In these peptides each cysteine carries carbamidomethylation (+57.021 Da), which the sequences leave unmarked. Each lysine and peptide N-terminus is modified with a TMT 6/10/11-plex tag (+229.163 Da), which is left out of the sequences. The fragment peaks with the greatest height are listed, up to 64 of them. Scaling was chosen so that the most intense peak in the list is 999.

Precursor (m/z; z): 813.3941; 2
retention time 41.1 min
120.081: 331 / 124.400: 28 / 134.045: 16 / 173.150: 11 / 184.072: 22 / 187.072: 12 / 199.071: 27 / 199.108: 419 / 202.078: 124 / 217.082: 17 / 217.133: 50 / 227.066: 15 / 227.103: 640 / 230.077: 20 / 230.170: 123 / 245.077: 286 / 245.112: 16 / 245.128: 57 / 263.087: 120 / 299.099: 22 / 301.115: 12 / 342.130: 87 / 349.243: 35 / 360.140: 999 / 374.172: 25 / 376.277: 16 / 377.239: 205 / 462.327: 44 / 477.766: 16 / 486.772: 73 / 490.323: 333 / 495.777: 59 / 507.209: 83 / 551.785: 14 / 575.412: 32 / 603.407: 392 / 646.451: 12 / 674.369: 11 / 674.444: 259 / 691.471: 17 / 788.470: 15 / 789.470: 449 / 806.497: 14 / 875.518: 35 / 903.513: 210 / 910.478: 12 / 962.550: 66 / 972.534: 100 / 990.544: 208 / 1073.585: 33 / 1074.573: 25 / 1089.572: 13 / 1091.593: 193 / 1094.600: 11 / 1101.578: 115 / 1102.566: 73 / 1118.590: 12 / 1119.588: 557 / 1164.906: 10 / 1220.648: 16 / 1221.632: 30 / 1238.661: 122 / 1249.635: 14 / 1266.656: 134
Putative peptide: FLLADNSEFPED
ID confidence: 90%
Precursor neutral mass: 1624.774 Da; Termini: one end was not made by the enzyme; Residues the ladder does not order: none
Ions assigned:
| m/z | ion |
|---|---|
| 120.081 | F immonium |
| 134.045 | y1 |
| 187.072 | int. AD |
| 199.071 | int. SE-H2O |
| 199.108 | int. PE-CO |
| 217.082 | int. SE |
| 217.133 | int. FP-CO |
| 227.103 | int. PE |
| 230.077 | int. DN |
| 230.170 | intact tag |
| 245.077 | y2-H2O |
| 245.128 | int. FP |
| 263.087 | y2 |
| 301.115 | int. ADN |
| 342.130 | y3-H2O |
| 349.243 | a1 |
| 360.140 | y3 |
| 374.172 | int. EFP |
| 377.239 | b1 |
| 462.327 | a2 |
| 490.323 | b2 |
| 507.209 | y4 |
| 575.412 | a3 |
| 603.407 | b3 |
| 646.451 | a4 |
| 674.444 | b4 |
| 789.470 | b5 |
| 875.518 | a6 |
| 903.513 | b6 |
| 962.550 | a7 |
| 972.534 | b7-H2O |
| 990.544 | b7 |
| 1091.593 | a8 |
| 1101.578 | b8-H2O |
| 1102.566 | b8-NH3 |
| 1119.588 | b8 |
| 1238.661 | a9 |
| 1249.635 | b9-NH3 |
| 1266.656 | b9 |

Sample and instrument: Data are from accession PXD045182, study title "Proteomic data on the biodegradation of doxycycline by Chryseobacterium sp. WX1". The sample derives from Chryseobacterium sp. P567. The protease here was trypsin. Instrument used: Orbitrap Exploris 480. Fragmentation used: HCD.